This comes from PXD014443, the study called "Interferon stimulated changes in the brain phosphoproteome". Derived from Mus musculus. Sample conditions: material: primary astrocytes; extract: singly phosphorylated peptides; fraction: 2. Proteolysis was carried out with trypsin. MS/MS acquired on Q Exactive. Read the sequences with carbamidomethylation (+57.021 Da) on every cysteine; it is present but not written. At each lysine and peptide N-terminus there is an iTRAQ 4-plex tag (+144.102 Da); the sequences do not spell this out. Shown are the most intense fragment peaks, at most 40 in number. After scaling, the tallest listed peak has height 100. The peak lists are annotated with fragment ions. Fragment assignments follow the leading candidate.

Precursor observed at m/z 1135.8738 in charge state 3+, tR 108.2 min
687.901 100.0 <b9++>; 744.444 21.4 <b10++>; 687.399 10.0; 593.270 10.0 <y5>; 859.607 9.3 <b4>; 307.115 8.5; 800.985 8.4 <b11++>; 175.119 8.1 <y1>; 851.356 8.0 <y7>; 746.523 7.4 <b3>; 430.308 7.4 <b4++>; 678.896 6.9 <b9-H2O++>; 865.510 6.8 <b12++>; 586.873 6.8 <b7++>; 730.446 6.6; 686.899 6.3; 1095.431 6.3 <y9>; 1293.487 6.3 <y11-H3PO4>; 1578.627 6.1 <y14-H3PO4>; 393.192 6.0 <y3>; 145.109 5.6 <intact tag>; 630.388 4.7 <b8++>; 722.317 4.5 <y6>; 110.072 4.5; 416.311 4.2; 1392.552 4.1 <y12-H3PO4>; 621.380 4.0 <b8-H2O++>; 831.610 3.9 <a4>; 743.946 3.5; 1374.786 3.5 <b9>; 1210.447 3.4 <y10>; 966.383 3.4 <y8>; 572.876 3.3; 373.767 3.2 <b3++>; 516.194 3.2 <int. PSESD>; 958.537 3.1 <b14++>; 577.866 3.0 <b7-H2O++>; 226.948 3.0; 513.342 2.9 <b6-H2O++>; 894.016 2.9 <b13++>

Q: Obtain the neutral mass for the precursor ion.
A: Evaluating 3 × (m/z − 1.00728) gives 3404.600 Da.

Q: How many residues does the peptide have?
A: The peptide is 26 residues long.

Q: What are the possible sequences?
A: {"GKKLPSESDLLEGEVT(ph)DEDEEAEMSR": 0.99}

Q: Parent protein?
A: Inactive phospholipase C-like protein 1 (Plcl1, Q3USB7), residues 542 to 567.